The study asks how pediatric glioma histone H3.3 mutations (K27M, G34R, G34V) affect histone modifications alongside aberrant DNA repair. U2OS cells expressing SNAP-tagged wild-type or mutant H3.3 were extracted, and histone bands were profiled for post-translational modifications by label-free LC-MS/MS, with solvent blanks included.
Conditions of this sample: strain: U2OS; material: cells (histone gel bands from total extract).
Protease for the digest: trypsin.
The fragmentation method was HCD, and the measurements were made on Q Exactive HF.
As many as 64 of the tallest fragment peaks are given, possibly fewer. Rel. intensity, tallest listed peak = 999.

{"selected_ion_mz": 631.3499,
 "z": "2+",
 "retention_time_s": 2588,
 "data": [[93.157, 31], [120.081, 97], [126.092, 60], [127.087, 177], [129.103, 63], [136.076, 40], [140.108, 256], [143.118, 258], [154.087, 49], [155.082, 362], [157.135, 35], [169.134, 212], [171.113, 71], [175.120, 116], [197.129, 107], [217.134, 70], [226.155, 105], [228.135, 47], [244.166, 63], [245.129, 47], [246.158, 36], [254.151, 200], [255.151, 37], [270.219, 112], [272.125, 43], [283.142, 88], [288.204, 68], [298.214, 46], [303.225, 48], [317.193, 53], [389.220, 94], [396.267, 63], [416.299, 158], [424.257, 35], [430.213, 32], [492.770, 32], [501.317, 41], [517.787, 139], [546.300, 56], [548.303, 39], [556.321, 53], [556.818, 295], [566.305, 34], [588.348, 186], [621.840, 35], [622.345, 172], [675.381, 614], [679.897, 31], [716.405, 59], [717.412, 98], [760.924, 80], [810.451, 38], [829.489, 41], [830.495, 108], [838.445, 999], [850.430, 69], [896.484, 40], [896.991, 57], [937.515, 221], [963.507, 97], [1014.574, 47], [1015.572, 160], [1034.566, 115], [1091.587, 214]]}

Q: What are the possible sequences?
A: GIGPVYSSK[Propionyl]AAR (fairly confident)

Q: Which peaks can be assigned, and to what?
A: int. GP-28 (127.087), immonium Y (136.076), a2 (143.118), int. GP (155.082), int. PV-28 (169.134), b2 (171.113), y1 (175.120), int. PV (197.129), b3 (228.135), y2 (246.158), int. GPV (254.151), y3 (317.193), b5 (424.257), y4 (501.317), y9(2+) (517.787), y10(2+) (546.300), y5 (588.348), precursor-18(2+) (622.345), y6 (675.381), y7 (838.445), y8 (937.515), y9 (1034.566), y10 (1091.587)

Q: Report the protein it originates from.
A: Adenylosuccinate synthetase isozyme 2 (ADSS2, P30520), residues 165 to 176.

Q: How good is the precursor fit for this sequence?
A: That is an error of +2.1 ppm, since the calculated m/z is 631.3486.